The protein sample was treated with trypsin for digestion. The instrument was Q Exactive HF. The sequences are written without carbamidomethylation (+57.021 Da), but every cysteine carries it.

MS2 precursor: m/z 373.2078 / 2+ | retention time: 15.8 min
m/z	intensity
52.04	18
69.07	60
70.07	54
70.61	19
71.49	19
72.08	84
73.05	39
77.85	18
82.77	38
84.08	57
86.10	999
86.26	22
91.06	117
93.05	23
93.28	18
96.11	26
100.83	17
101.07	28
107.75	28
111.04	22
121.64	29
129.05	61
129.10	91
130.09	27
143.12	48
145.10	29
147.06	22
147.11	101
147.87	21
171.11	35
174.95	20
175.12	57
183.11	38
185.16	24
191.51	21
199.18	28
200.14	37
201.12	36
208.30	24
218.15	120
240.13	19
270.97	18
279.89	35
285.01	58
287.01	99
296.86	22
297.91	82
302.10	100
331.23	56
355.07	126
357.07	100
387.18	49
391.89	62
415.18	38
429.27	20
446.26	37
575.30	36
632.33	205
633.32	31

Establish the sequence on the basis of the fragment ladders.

The precursor m/z of 373.2078 at charge 2+ translates to a neutral mass of 744.401 Da.

Take water plus a proton (19.018) as the start and read the y series from the C-terminus:
y1 147.11: +128.09 = K
y2 218.15: +71.04 = A
y3 331.23: +113.08 = L/I
y4 446.26: +115.03 = D
y5 575.30: +129.04 = E
y6 632.33: +57.03 = G
Step from the last y ion to MH+: 113.08 = L/I

For the b series, read from the N-terminus and start from a proton (1.007):
b2 171.11: +170.10 = perhaps A + V, or G + L/I (order unknown)
b4 415.18: +244.07 = perhaps D + E, or M(+15.99) + P (order unknown)
Gap from the last b ion to MH+ - H2O: 312.22 = a mass that would fit R + R

So the match is IGEDIAK, and its mass works out to 744.402 Da. The masses do not tell L from I, so that choice is not read from the ladders.

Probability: 99%
Peak assignments: 84.08 Imm-K-NH3 | 86.10 Imm-L/I | 129.10 y1-H2O | 130.09 y1-NH3 | 143.12 a2 | 147.11 y1 | 171.11 b2 | 200.14 y2-H2O | 201.12 y2-NH3 | 218.15 y2 | 302.10 GED internal | 331.23 y3 | 415.18 b4 | 446.26 y4 | 575.30 y5 | 632.33 y6